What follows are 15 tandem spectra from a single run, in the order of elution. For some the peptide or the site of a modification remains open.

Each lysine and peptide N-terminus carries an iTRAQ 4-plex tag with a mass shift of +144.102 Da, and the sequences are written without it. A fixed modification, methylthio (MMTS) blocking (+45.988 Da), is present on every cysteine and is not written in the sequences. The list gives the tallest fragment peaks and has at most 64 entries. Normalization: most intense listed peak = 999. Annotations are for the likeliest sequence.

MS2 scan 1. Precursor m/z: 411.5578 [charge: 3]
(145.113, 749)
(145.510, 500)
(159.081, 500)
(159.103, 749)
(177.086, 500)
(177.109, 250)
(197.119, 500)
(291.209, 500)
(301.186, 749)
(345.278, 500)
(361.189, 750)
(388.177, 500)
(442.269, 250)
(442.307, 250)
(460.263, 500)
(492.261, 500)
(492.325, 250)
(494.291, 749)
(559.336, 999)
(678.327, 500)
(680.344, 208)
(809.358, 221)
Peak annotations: none made
Possible identities: unidentified

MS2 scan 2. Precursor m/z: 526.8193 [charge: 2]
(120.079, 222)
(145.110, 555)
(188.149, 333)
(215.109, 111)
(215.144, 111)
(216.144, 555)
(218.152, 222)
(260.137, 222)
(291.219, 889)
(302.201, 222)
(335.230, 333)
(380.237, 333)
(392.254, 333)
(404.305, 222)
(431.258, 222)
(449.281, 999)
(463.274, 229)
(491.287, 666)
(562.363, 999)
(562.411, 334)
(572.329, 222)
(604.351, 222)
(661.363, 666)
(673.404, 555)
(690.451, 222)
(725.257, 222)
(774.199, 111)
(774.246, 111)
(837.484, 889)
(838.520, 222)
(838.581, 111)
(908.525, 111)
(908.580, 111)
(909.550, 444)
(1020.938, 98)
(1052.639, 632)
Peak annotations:
mz,ion
120.079,immonium F
188.149,a1
216.144,b1
392.254,y2
449.281,y3
463.274,a3
562.363,y4
604.351,b4
837.484,y6
Possible identities: {"AFQIGTK": 0.70}

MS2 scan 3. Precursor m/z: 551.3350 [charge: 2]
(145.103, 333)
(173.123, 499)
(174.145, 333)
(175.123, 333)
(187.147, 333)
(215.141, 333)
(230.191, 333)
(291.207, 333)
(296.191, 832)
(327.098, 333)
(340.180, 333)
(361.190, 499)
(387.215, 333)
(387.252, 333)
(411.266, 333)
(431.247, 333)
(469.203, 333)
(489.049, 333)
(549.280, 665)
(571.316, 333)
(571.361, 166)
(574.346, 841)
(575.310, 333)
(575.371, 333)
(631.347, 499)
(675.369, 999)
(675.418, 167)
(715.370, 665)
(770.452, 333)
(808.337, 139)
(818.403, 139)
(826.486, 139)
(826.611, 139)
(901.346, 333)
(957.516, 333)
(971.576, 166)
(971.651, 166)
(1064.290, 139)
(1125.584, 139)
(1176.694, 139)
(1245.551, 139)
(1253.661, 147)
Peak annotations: none made
Possible identities: none found

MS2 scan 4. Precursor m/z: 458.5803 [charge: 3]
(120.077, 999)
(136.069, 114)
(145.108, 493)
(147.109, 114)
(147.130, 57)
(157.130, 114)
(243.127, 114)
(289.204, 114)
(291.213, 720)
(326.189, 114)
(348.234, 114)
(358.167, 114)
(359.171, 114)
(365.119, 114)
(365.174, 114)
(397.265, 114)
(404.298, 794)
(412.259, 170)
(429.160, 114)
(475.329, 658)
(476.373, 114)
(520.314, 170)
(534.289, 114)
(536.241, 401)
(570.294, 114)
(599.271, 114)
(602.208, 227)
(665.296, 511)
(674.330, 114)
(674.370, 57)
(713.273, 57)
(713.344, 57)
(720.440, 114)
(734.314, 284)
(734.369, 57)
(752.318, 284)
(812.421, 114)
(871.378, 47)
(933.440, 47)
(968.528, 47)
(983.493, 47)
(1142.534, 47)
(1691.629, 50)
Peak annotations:
mz,ion
145.108,tag ion
291.213,y1
404.298,y2
475.329,y3
536.241,b3
665.296,b4
734.314,b5-H2O
752.318,b5
Possible identities: {"FEDESFALK": 0.99}

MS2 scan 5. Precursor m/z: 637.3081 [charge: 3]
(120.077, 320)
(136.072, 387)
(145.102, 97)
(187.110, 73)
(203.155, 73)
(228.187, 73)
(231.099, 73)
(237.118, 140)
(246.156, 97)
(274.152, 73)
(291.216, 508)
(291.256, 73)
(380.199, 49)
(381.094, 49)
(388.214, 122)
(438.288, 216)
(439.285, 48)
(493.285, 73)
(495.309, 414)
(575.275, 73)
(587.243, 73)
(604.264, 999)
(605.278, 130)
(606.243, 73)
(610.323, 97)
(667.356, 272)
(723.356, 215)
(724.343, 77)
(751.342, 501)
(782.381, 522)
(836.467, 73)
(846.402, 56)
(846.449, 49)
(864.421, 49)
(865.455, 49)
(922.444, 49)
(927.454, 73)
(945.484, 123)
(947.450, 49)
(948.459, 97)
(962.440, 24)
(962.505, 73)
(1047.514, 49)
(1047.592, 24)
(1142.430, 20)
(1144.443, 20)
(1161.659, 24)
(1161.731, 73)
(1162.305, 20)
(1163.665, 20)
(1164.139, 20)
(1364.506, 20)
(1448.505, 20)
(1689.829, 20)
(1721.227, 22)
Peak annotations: none made
Possible identities: unidentified

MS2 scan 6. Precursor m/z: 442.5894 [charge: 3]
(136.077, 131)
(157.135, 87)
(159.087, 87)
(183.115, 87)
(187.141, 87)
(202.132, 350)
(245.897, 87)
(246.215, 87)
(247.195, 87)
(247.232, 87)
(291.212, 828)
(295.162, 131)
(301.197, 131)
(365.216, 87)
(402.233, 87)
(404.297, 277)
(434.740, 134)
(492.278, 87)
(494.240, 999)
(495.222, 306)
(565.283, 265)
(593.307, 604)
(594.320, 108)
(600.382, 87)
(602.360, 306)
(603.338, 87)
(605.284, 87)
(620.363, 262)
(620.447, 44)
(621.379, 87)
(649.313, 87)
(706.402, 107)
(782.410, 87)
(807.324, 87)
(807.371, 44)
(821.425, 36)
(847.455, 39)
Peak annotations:
mz,ion
136.077,immonium Y
202.132,b1
291.212,y1
404.297,y2
494.240,b3
593.307,b4
602.360,y4-H2O
603.338,y4-NH3
620.363,y4
706.402,b5
821.425,b6
Possible identities: {"GYEVIDTIK": 0.99}

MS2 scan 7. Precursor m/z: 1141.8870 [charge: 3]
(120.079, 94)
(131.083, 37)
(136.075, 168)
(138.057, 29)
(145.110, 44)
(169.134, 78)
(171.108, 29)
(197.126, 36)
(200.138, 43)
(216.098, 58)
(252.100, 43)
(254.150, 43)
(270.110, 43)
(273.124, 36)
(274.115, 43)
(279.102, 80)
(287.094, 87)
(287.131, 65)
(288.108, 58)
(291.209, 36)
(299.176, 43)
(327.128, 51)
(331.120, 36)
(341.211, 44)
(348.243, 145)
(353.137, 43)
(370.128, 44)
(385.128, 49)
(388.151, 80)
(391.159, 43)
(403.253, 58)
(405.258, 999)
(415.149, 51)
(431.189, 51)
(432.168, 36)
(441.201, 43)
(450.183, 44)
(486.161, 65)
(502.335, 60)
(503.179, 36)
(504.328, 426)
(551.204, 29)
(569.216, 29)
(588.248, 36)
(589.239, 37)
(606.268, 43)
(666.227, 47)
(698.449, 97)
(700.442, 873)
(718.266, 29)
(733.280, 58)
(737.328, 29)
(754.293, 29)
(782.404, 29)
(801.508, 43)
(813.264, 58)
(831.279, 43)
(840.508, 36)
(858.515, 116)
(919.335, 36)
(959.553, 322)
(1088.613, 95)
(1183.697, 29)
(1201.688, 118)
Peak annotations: none made
Possible identities: no confident match

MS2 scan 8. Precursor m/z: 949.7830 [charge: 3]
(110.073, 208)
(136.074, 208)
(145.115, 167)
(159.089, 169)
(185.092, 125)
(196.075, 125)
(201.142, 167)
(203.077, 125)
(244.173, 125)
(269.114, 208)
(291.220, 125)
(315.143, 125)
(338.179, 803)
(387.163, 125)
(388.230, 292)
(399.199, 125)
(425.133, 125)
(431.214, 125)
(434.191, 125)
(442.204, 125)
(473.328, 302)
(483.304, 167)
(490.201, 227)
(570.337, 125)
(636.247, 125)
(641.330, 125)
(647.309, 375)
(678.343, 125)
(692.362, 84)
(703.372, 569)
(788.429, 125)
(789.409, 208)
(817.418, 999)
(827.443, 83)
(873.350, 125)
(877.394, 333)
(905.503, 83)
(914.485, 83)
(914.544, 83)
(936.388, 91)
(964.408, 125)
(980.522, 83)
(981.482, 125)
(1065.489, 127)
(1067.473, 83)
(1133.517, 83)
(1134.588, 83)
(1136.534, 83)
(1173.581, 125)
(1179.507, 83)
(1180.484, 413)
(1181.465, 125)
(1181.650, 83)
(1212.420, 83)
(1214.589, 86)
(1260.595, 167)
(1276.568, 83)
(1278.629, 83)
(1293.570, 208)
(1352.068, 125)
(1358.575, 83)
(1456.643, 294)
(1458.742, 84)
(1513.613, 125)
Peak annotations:
mz,ion
110.073,immonium H
136.074,immonium Y
315.143,y5-H2O 2+
338.179,y2
388.230,b3
483.304,b4-H2O
570.337,b5-H2O
647.309,y11 2+
703.372,b6
817.418,b7
877.394,y7
914.485,b8
1065.489,y9
1173.581,b11-H2O
1180.484,y10
1260.595,b12-H2O
1276.568,y11-NH3
1278.629,b12
1293.570,y11
1456.643,y12
Possible identities: {"VGSISDNPYGGSIYLDTSVMHGDYR": 0.90}

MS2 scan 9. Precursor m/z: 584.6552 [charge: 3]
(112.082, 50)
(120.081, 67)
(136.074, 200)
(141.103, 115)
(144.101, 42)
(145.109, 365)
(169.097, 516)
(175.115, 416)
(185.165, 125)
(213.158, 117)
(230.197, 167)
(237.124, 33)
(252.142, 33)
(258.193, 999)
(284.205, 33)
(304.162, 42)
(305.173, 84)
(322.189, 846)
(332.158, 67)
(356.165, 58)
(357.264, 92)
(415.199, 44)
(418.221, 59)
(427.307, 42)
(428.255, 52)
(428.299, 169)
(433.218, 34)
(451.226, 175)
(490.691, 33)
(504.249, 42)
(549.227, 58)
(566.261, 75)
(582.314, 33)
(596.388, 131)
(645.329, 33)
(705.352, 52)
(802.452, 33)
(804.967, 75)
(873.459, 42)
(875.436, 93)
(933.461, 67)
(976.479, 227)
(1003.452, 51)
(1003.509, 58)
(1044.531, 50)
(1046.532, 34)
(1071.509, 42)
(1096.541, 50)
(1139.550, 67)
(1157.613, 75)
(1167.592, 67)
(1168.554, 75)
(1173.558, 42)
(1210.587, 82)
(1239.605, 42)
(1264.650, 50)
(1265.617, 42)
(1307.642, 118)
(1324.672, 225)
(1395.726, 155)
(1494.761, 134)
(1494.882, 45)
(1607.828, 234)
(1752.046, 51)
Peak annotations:
mz,ion
120.081,immonium F
136.074,immonium Y
141.103,internal AP-CO
145.109,tag ion
169.097,internal AP
230.197,a1
258.193,b1
322.189,y2
332.158,internal PAY
357.264,b2
428.299,b3
433.218,y3-H2O
451.226,y3
504.249,internal PAYTA
549.227,y4-NH3
566.261,y4
596.388,b5
875.436,y7-NH3
976.479,y8-NH3
1139.550,y9-NH3
1210.587,y10-NH3
1307.642,y11-NH3
1324.672,y11
1395.726,y12
1494.761,y13
Possible identities: {"LVAPAYTAVRDEFR": 0.99}

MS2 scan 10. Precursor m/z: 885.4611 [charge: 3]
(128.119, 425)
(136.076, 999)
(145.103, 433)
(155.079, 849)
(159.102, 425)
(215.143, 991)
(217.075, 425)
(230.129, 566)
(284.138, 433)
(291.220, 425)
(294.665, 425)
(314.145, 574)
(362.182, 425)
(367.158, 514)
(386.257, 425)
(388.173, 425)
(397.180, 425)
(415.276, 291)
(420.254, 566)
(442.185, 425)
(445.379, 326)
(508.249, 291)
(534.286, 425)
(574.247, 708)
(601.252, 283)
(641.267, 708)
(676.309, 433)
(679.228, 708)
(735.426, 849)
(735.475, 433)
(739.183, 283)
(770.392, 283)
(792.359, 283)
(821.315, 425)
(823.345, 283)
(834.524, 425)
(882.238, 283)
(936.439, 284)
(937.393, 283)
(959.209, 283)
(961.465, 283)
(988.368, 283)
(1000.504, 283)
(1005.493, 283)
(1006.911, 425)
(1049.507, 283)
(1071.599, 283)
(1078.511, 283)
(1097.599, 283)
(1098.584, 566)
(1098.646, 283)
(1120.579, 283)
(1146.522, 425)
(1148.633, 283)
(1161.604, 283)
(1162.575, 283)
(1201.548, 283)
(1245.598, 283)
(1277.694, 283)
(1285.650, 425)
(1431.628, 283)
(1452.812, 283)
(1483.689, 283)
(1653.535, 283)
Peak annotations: none made
Possible identities: unidentified

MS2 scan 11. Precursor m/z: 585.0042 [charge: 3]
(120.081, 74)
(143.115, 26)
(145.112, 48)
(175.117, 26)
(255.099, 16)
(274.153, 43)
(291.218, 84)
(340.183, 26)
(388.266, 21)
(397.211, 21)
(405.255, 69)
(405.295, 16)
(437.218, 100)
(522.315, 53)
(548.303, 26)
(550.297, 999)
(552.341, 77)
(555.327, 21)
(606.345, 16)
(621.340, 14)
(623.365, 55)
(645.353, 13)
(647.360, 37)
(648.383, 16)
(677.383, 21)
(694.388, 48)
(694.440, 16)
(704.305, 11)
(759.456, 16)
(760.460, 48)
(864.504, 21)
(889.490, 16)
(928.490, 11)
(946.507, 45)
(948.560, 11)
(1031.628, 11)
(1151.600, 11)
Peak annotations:
mz,ion
120.081,immonium F
274.153,b1
291.218,y1
397.211,internal PIEG
405.255,y2
437.218,b2
550.297,b3
606.345,y4-NH3
623.365,y4
647.360,b4
677.383,y5-NH3
694.388,y5
864.504,y7
889.490,b6
928.490,b7-H2O
946.507,b7
Possible identities: {"EYLPIEGLAAFNK": 0.90}

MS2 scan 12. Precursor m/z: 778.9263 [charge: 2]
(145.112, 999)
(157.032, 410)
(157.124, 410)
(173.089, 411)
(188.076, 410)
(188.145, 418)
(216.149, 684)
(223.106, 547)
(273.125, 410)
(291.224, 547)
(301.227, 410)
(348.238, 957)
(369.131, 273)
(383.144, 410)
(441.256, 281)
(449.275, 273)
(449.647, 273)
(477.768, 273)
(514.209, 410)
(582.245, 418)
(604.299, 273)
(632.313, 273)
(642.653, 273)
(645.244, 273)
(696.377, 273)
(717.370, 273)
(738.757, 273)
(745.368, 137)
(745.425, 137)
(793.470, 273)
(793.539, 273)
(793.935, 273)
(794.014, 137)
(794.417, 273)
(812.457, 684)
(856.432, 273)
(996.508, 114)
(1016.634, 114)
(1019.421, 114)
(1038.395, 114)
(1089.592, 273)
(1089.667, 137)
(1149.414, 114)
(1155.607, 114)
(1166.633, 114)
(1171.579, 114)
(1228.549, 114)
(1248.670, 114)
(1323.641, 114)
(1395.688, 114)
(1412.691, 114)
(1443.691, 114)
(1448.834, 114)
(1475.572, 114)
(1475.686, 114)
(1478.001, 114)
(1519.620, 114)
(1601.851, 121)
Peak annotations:
mz,ion
216.149,b1
348.238,y2
449.275,y3
632.313,b5
812.457,y6
1171.579,y9
Possible identities: {"ALGPCISYLTGK": 0.98}

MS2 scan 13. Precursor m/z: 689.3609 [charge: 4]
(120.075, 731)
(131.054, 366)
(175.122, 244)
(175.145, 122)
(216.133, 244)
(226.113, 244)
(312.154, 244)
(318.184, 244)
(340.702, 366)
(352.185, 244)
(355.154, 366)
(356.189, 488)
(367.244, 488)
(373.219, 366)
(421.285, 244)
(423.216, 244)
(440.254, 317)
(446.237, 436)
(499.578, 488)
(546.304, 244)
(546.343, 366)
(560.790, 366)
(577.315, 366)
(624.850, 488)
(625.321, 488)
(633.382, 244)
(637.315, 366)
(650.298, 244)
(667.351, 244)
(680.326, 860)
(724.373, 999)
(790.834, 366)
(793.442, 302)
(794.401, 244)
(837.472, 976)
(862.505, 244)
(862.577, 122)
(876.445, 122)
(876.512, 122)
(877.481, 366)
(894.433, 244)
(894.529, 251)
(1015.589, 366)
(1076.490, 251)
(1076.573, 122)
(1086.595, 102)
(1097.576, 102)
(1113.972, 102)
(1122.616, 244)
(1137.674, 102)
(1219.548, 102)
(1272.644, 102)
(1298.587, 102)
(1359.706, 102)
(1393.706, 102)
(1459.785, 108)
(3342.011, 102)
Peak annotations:
mz,ion
175.122,y1
318.184,internal LFG
356.189,y3-NH3
373.219,y3
440.254,internal ITPQ
446.237,b3
577.315,y5
724.373,y6
793.442,b6
837.472,y7
894.433,b16-NH3 2+
1097.576,y20-H2O 2+
1122.616,y10
1393.706,y13
Possible identities: {"SDVPHITPQELAEADGILFGFPTR": 0.90}

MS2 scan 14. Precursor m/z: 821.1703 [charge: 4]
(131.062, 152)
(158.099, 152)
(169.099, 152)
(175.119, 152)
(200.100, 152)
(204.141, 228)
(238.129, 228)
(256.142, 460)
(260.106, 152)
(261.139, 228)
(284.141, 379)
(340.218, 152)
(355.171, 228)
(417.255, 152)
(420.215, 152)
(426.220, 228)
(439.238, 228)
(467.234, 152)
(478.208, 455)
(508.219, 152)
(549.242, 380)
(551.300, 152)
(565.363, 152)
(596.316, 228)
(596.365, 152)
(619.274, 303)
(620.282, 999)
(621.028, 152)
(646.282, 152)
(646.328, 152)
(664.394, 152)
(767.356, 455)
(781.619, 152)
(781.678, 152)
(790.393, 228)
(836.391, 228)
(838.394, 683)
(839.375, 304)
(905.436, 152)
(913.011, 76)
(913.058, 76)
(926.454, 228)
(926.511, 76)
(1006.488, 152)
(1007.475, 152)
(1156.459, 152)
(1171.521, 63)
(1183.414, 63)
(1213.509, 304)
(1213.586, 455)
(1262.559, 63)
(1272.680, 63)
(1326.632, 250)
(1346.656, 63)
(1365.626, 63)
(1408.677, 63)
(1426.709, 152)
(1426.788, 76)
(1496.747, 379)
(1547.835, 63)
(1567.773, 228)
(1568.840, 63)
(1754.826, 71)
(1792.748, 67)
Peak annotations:
mz,ion
175.119,y1
478.208,b3
549.242,b4
620.282,b5
767.356,b6
790.393,y7
838.394,b7
905.436,y8
1006.488,b9
1326.632,y12
1408.677,y13-NH3
1496.747,y14
1567.773,y15
Possible identities: {"SMDAAFAPAIAAGIPWAAVLGNHDQEGTLSR": 0.90}

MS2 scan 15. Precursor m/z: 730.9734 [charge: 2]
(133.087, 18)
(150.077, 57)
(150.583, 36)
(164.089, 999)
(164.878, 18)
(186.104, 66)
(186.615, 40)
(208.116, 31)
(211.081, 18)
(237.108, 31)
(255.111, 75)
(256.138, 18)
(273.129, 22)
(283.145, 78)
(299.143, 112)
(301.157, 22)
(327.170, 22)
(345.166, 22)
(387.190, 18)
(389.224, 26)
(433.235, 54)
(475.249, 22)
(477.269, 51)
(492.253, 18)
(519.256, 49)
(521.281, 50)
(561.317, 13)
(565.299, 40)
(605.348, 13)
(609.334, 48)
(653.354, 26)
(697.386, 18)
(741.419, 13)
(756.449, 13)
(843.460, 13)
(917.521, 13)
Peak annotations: none made
Possible identities: unassigned

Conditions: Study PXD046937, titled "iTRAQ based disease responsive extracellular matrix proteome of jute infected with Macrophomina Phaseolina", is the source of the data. The sample analysed here came from Corchorus olitorius. ECM proteins extracted with CaCl2 buffer from seedlings, acetone washed, trypsin digested, iTRAQ 4-plex labelled, pooled, SCX fractionated into 8 fractions, nanoLC-MS/MS on TripleTOF 6600 in IDA mode. Conditions of this sample: run type: fraction series; material: seedling extracellular matrix; extract: CaCl2-extracted cell wall proteins; itraq mix: uninfected control (114), Macrophomina phaseolina infected 24 h (115), 48 h (116), 96 h (117); fraction: SCX fraction 2. Digestion of the proteins employed trypsin. Source instrument: TripleTOF 6600.